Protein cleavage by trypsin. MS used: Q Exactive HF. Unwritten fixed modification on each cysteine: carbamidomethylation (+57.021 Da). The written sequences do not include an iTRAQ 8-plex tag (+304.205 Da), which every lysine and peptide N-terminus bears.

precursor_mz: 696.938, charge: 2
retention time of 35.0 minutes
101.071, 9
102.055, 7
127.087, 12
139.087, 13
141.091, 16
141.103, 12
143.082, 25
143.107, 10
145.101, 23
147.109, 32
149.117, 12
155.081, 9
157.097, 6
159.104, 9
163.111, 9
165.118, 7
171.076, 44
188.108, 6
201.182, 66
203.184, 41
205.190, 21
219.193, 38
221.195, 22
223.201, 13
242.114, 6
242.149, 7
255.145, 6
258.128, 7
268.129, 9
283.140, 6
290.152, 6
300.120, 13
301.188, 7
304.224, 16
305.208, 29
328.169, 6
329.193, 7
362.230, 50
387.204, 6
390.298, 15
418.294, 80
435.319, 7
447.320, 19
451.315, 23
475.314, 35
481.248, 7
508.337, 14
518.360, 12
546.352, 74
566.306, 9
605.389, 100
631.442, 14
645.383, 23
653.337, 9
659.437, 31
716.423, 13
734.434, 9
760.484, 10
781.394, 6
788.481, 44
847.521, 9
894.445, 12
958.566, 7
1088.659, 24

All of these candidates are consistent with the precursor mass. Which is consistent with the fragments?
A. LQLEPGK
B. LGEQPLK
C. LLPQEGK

Candidate A.

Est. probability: 0.99
Assigned peaks:
101.071	immonium Q
102.055	immonium E
305.208	intact tag
390.298	a1
418.294	b1
451.315	y1
508.337	y2
518.360	a2
546.352	b2
605.389	y3
631.442	a3
659.437	b3
716.423	y4-H2O
734.434	y4
760.484	a4
788.481	b4
847.521	y5